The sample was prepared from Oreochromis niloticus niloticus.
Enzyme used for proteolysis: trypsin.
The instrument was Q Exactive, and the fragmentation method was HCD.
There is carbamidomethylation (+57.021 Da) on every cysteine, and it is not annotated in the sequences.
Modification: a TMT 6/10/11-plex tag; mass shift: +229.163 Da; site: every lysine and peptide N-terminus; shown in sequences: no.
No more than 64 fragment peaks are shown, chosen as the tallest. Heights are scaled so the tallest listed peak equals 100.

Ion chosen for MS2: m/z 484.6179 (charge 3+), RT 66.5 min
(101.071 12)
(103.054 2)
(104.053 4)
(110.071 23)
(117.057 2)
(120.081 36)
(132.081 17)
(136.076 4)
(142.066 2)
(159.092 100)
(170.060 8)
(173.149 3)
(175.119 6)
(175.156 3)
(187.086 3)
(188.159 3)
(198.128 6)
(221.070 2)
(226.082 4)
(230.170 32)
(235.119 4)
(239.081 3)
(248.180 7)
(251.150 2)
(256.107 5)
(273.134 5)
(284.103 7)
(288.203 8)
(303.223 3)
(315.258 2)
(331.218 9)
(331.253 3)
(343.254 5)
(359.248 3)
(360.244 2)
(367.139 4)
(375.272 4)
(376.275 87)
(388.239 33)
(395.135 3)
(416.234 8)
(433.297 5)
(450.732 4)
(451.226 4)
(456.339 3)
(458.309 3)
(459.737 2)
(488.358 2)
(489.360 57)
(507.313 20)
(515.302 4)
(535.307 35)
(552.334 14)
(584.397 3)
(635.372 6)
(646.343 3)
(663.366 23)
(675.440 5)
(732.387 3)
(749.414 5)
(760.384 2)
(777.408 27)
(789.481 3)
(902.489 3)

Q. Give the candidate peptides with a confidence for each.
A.
  TGFQNWLK, probability 0.99

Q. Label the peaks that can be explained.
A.
159.092 → imm W
376.275 → y1
489.360 → y2
120.081 → imm F
535.307 → b3
388.239 → b2
230.170 → intact tag
777.408 → b5
663.366 → b4
507.313 → a3
101.071 → imm Q
331.218 → b1
635.372 → a4
749.414 → a5
675.440 → y3
646.343 → b4-17
789.481 → y4
303.223 → a1
359.248 → y1-17
760.384 → b5-17
360.244 → a2

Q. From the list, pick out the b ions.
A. b1, b2, b3, b4 and b5.

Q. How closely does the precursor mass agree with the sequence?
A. m/z (calc) = 484.6186; error = -1.3 ppm.

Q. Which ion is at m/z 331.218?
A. The signal at m/z 331.218 corresponds to b1, namely the first residue (T), charge 1+.